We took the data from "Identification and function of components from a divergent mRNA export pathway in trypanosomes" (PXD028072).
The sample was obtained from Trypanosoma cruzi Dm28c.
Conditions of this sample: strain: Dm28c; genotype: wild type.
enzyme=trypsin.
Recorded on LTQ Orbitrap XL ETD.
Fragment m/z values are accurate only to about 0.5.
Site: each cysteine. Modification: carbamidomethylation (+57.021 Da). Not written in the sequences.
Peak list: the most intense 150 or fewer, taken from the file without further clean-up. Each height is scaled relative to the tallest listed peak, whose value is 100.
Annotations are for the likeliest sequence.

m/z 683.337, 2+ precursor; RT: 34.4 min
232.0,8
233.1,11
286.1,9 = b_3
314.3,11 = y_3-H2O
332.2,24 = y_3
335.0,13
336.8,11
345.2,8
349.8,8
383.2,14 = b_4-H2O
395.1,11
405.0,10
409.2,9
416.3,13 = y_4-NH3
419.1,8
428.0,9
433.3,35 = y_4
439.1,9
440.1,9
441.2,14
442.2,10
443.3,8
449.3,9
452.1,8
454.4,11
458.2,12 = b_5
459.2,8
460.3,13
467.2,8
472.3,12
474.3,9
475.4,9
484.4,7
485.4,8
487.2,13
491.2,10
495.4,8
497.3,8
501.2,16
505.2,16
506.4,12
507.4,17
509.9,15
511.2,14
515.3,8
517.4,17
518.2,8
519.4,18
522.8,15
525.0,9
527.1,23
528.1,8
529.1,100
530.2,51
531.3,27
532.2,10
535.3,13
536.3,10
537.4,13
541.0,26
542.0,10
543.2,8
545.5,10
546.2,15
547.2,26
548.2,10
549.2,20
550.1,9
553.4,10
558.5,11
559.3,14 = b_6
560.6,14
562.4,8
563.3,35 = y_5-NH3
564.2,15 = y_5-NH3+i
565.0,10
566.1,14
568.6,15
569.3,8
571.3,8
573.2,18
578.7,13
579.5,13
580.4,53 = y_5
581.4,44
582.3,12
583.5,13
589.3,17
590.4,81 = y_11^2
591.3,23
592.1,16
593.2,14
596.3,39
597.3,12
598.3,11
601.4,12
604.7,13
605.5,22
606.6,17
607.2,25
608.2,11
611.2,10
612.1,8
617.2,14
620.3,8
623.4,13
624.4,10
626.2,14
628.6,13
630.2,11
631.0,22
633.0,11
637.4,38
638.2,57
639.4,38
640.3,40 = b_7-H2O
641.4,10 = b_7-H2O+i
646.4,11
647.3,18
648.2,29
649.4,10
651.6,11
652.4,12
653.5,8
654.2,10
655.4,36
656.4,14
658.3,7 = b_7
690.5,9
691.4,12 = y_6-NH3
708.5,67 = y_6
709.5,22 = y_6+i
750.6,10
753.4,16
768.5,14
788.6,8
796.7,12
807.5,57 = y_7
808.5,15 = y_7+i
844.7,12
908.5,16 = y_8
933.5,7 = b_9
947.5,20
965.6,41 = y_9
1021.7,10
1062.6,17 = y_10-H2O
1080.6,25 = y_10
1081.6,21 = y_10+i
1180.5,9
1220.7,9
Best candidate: GEVDGTVQFTGQK 99%
Modifications: none
Calculated monoisotopic mass: 1364.6572 Da
Explained intensity: 27%
Cleavages seen: 9 of 12
Species: Trypanosoma cruzi
Observed mass: 1364.659 Da
Order taken from the database: G1-E2, G11-K13